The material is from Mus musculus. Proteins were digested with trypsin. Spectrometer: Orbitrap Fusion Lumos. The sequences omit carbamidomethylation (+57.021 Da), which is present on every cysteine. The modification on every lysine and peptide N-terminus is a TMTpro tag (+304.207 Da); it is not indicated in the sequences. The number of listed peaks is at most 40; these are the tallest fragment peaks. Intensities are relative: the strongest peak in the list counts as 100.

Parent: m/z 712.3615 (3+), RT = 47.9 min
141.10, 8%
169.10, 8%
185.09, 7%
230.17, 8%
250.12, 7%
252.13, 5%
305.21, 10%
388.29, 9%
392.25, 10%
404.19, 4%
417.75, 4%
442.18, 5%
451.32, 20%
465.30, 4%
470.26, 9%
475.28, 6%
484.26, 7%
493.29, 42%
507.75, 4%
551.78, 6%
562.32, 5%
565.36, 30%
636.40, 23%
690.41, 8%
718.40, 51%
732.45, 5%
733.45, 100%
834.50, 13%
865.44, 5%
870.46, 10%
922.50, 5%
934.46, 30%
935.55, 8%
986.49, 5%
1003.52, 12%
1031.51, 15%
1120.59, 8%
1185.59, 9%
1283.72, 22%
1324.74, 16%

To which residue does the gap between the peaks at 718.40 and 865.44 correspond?
The gap amounts to 147.04; the matching residue is methionine (M) with oxidation at residue mass 147.04.

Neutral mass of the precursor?
First m/z − 1.00728, then × 3: 2134.063 Da.

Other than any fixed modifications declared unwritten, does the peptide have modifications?
Yes. Reportable: oxidation on M5 and phosphorylation on S6.

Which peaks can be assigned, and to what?
| m/z | ion |
|---|---|
| 451.32 | y1 +K |
| 565.36 | y2 +N |
| 636.40 | y3 +A |
| 733.45 | y4 +P |
| 834.50 | y5 +T |
| 417.75 | y5^2 |
| 935.55 | y6 +T |
| 392.25 | b1 +S |
| 493.29 | b2 +T |
| 718.40 | b4 +PQ |
| 865.44 | b5 +M[+15.9949] |
| 475.28 | b2-H2O |
| 934.46 | b6-H3PO4 |
| 1031.51 | b7-H3PO4 |
| 465.30 | a2 |
| 690.41 | a4 |
| 141.10 | internal-PA-CO |
| 169.10 | internal-PA |
| 305.21 | tag ion |

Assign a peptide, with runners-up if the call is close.
STPQM[+15.9949]S[+79.9663]PATTPANK
Reliability: firm, 99%

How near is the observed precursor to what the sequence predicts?
Since the calculated m/z is 712.3615, the error works out to 0.0 ppm.

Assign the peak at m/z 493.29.
What appears at m/z 493.29 is b2, namely the first 2 residues (ST), charge 1+.

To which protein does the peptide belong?
GTPase-activating protein and VPS9 domain-containing protein 1 (Gapvd1, Q6PAR5), residues 461 to 474.

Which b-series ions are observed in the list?
b1, b2, b4 and b5.